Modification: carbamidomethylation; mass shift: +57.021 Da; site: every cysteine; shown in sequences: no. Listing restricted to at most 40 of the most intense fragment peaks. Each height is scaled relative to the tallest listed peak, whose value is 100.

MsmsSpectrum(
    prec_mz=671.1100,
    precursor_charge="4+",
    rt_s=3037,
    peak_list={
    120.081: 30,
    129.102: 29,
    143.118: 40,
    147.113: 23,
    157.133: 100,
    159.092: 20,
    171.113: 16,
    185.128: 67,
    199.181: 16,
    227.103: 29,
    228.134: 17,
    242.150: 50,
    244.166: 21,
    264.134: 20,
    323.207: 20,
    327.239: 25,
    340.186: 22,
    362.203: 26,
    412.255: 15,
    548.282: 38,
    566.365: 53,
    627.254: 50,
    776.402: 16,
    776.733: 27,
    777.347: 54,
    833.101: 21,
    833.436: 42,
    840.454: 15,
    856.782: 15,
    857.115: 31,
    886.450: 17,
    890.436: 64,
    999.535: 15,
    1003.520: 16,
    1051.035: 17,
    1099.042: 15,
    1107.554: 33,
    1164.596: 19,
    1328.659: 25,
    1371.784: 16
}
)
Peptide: LAGIINFQRPKDPNNLLNDWSQK
Confidence in the match: 99%
Modifications: none | Calculated mass: 2680.4085 Da | Intensity explained: 70% | Bond coverage: 12 of 22 | From protein: 26S proteasome non-ATPase regulatory subunit 12 (PSMD12, O00232) | Taxon: Homo sapiens
Fragment ions: immonium F 120.08, y1-H2O 129.10, int GI-CO 143.12, y1 147.11, a2 157.13, immonium W 159.09, int GI 171.11, b2 185.13, int IN 228.13, b3 242.15, y3 362.20, y4 548.28, y19 3+ 776.40, y19 3+ 13C 776.73, y6 777.35, y21 3+ 833.10, y21 3+ 13C 833.44, b8-NH3 840.45, y22 3+ 856.78, y22 3+ 13C 857.12, y7 890.44, y8 1003.52, y18-NH3 2+ 1099.04, y18 2+ 1107.55, y11 1328.66

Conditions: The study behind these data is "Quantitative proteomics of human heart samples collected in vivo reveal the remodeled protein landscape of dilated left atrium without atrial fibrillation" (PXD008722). Sample species: Homo sapiens. Sample details: material: right atrium biopsy; clinical group: mitral valve regurgitation; fraction: 6. The digesting enzyme was trypsin. Which instrument and fragmentation? Q Exactive and HCD.